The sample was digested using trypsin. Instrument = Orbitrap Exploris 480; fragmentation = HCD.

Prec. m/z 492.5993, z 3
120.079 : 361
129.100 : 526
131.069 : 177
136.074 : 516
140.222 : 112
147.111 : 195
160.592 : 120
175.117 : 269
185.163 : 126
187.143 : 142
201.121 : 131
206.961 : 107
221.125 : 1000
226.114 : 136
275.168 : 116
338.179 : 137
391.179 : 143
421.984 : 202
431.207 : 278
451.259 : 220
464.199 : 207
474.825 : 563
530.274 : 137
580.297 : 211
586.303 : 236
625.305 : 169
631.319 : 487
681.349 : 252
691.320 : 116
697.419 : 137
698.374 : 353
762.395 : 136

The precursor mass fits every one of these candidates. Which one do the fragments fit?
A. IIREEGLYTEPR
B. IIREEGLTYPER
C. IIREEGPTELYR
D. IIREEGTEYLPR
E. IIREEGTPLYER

C = IIREEGPTELYR. b and y ions with a match: 3 for A, 3 for B, 6 for C, 3 for D and 3 for E.

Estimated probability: 99%
Ions assigned: y1 (175.117) | y2 (338.179) | y3 (451.259) | y4 (580.297) | y5 (681.349) | y10++ (625.305) | b6 (698.374) | imm(Y) (136.074)